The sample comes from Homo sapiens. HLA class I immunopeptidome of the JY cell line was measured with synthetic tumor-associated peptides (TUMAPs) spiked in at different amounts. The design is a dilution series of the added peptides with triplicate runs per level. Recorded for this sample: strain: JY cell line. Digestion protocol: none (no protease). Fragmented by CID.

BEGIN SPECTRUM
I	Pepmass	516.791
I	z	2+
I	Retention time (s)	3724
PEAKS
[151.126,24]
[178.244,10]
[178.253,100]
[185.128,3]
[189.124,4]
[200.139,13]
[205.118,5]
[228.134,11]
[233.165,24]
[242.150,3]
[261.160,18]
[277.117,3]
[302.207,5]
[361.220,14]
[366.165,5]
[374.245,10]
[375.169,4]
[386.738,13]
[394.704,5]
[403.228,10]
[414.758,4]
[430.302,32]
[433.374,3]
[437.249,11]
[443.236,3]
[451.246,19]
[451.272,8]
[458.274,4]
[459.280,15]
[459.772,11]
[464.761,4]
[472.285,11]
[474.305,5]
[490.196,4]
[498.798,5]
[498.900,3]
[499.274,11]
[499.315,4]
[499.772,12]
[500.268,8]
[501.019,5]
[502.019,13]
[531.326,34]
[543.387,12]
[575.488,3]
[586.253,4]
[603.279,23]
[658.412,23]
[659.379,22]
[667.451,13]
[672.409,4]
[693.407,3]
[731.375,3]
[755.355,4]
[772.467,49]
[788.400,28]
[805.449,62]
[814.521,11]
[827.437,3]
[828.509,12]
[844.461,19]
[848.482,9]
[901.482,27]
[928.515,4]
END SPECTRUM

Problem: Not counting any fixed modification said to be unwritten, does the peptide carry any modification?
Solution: Yes. To be listed: oxidation on M3.

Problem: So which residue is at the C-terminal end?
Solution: Leucine or isoleucine, symbol L/I.

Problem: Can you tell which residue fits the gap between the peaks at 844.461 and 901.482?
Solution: With a residue mass of 57.021, glycine (G) matches the gap of 57.021.

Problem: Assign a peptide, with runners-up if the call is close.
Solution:
* NLM(+15.99)DIKIGL: 0.85
* NIM(+15.99)DIKIGL: 0.15

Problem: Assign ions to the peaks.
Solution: 189.124 is y(2), 302.207 is y(3), 430.302 is y(4), 543.387 is y(5), 658.412 is y(6), 805.449 is y(7), 403.228 is y(7)^2, 459.772 is y(8)^2, 228.134 is b(2), 375.169 is b(3), 490.196 is b(4), 603.279 is b(5), 731.375 is b(6), 844.461 is b(7), 901.482 is b(8), 451.246 is b(8)^2, 586.253 is b(5)-NH3, 827.437 is b(7)-NH3, 200.139 is a(2)

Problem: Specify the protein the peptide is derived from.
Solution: Ras GTPase-activating-like protein IQGAP1 (IQGAP1, P46940), residues 911 to 919; it is shared, with other genes numbering 2.

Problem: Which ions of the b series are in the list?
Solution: b2, b3, b4, b5, b6, b7 and b8.

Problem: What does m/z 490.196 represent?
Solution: The annotation at m/z 490.196 is b(4), which stands for the first 4 residues (NLMD), charge 1+.

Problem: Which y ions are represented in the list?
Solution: y2, y3, y4, y5, y6, y7 and y8.